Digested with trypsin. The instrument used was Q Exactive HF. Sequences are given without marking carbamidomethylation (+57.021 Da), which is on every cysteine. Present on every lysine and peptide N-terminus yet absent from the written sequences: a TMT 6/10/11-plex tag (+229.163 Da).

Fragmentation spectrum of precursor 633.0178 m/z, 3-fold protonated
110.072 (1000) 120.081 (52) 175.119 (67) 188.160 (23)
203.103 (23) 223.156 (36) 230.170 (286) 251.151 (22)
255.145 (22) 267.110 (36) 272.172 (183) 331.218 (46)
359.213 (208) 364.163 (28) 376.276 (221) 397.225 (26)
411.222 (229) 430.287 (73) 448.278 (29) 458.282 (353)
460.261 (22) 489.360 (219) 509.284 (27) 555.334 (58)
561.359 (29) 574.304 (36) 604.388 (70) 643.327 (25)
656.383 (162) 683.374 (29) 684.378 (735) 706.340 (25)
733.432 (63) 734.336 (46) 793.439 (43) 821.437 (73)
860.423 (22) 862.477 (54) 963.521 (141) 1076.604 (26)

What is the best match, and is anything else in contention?
EVPEHITEEDLK
Posterior probability: 0.99

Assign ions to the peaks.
[(110.072, "imm. H"), (223.156, "int HI-CO"), (230.170, "whole tag"), (251.151, "int HI"), (267.110, "int EH"), (331.218, "a1"), (359.213, "b1"), (364.163, "int PEH"), (376.276, "y1"), (411.222, "b5^2"), (430.287, "a2"), (458.282, "b2"), (489.360, "y2"), (509.284, "b7-H2O^2"), (555.334, "b3"), (604.388, "y3"), (656.383, "a4"), (684.378, "b4"), (733.432, "y4"), (793.439, "a5"), (821.437, "b5"), (862.477, "y5"), (963.521, "y6"), (1076.604, "y7")]